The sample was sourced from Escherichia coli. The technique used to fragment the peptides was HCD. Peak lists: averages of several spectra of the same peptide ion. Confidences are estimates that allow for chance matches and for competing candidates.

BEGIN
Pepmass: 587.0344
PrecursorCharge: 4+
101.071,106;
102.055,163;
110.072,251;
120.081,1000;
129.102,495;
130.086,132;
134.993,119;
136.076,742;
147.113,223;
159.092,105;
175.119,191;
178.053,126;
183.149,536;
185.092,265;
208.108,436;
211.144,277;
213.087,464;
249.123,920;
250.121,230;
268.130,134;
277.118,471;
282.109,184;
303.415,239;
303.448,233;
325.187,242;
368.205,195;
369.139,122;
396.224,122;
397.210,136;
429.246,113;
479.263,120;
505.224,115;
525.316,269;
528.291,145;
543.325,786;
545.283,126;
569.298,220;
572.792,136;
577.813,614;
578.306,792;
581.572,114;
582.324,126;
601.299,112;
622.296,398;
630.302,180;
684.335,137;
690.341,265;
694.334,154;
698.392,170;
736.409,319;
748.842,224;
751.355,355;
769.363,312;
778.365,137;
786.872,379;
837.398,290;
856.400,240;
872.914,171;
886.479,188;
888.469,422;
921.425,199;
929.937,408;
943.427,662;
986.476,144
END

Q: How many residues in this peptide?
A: The peptide is 20 residues long.

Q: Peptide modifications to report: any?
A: The answer is no.

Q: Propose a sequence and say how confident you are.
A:
1) FEPLNATANQDYQRDGKSYK	high

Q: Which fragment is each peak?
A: immonium F (120.081); a_2 (249.123); immonium Y (136.076); y_1-18 (129.102); b_2 (277.118); y_16^2 (929.937); y_13^2 (786.872); y_12^2 (751.355); y_14^2 (837.398); y_18^3 (690.341); internal PLN (325.187); y_1 (147.113); y_16-17^2 (921.425); y_10^2 (630.302); y_15^2 (872.914); immonium E (102.055); y_11^2 (694.334); y_17^2 (986.476); y_13-17^2 (778.365); y_3 (397.210); y_9^2 (572.792); y_1-17 (130.086); y_5 (582.324); internal PLNA (396.224); b_5 (601.299); immonium Q (101.071)

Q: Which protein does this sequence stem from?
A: Endolytic peptidoglycan transglycosylase RlpA (rlpA, P10100), residues 50 to 69.

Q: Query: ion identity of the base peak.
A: The signal at m/z 120.081 corresponds to immonium F, namely the immonium ion of phenylalanine.

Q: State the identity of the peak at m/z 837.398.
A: You are looking at y_14^2 at m/z 837.398, which corresponds to the last 14 residues (TANQDYQRDGKSYK), charge 2+.

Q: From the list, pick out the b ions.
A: b2 and b5.